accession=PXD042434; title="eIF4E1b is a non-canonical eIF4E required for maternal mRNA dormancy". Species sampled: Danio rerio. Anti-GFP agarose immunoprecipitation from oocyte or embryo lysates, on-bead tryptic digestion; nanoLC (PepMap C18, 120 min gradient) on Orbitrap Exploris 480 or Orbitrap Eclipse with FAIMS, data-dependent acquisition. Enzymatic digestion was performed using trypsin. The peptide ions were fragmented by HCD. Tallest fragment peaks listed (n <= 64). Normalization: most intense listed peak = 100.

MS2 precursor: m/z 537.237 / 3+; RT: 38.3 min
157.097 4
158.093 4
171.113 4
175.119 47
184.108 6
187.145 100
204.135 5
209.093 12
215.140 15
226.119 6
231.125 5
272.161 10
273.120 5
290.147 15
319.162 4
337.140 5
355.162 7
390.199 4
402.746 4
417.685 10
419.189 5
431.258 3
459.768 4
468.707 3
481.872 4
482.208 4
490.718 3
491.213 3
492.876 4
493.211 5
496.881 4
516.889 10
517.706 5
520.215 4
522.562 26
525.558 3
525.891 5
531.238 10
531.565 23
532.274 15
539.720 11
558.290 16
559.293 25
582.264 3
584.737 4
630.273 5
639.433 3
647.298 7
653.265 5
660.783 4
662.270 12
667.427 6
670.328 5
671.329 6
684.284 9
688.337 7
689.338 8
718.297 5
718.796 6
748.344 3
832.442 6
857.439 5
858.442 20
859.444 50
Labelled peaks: {"158.093": "y1-NH3", "175.119": "y1", "226.119": "b2-NH3", "273.120": "y2-NH3", "290.147": "y2", "419.189": "y3", "482.208": "b8(2+)", "531.238": "precursor-H2O(3+)", "531.565": "precursor-NH3(3+)", "532.274": "y4", "539.720": "b9(2+)", "630.273": "y5-NH3", "647.298": "y5", "660.783": "b11(2+)", "684.284": "y11(2+)", "718.297": "b12(2+)", "718.796": "b12(2+)+i", "748.344": "y6"}
Best candidate: NKHEAMITDLEDR plus a calcium ion in place of two protons (+37.947 Da), site not determined (good)
Measured neutral mass: 1608.689 Da